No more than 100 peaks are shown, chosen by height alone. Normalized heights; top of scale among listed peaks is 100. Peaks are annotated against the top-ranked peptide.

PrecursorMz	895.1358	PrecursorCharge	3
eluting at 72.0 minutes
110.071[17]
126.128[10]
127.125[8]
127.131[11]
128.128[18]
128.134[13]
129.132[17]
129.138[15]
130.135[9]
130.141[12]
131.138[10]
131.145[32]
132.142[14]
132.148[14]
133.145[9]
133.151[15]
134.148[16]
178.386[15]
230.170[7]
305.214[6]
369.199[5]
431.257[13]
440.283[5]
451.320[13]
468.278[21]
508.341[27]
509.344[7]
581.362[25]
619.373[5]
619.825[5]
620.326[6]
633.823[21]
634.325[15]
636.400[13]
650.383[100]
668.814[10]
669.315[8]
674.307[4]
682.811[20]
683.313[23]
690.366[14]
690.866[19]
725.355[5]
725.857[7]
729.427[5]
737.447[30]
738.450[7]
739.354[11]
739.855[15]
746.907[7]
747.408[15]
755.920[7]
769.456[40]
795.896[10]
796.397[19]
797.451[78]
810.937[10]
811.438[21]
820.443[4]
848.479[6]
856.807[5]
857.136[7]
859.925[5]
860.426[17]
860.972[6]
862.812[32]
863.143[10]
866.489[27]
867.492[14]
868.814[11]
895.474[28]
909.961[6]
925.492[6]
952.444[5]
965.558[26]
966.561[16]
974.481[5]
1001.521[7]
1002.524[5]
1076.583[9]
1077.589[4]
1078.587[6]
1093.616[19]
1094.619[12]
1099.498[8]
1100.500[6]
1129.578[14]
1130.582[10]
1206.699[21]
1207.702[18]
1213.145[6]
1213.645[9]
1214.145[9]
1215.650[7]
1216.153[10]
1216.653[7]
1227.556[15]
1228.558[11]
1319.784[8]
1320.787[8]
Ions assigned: {"451.320": "y1 +K(+304.21)", "508.341": "y2 +G", "636.400": "y3 +Q", "737.447": "y4 +T", "866.489": "y5 +E", "965.558": "y6 +V", "1093.616": "y7 +Q", "1206.699": "y8 +L", "1319.784": "y9 +L", "683.313": "b4", "1099.498": "b8", "1227.556": "b9 +Q", "682.811": "b10++ +H", "739.354": "b11++ +L", "795.896": "b12++ +L", "859.925": "b13++ +Q", "619.373": "y3-NH3", "848.479": "y5-H2O", "1076.583": "y7-NH3", "431.257": "b2-H3PO4", "952.444": "b7-H2O", "1001.521": "b8-H3PO4", "1129.578": "b9-H3PO4", "633.823": "b10-H3PO4++", "690.366": "b11-H3PO4++", "746.907": "b12-H3PO4++", "810.937": "b13-H3PO4++", "110.071": "immonium H", "305.214": "intact tag", "126.128": "reporter", "127.125": "reporter", "127.131": "reporter", "128.128": "reporter", "128.134": "reporter", "129.132": "reporter", "129.138": "reporter", "130.135": "reporter", "130.141": "reporter", "131.138": "reporter", "131.145": "reporter", "132.142": "reporter", "132.148": "reporter", "133.145": "reporter", "133.151": "reporter", "134.148": "reporter", "509.344": "y2 13C", "634.325": "b10-H3PO4++ 13C", "690.866": "b11-H3PO4++ 13C", "738.450": "y4 13C", "739.855": "b11++ 13C", "796.397": "b12++ 13C", "867.492": "y5 13C", "966.561": "y6 13C", "1002.524": "b8-H3PO4 13C", "1077.589": "y7-NH3 13C", "1094.619": "y7 13C", "1100.500": "b8 13C", "1130.582": "b9-H3PO4 13C", "1207.702": "y8 13C", "1228.558": "b9 13C", "1320.787": "y9 13C"}
Plausible peptides:
1. (+304.21)-GS(+79.97)GPTSVEQHLLQVETQGK(+304.21) (confidence 95%)
PTMs: a TMTpro tag on the N-terminus, phosphorylation on S2 and a TMTpro tag on K19; Chemical formula: C100[13C]14H190N27[15N]4O40P; Intensity explained: 58%; Backbone bonds with an ion: 12 of 18; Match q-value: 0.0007; Protein match: Major facilitator superfamily domain containing 4B5 (Mfsd4b5, E9PYY6); Residues: 5-23; Species: Mus musculus; Precursor neutral mass: 2682.386 Da

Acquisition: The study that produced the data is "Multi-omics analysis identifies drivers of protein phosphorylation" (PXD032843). Organism of origin: Mus musculus. The sample: strain: Collaborative Cross strains (mixed in multiplex); material: kidney; treatment: fasted 6 hours; extract: Fe-NTA phosphopeptide enrichment; multiplexed samples: male and female mice of 58 Collaborative Cross strains plus pooled reference. For digestion, trypsin was used. Fragmentation | HCD.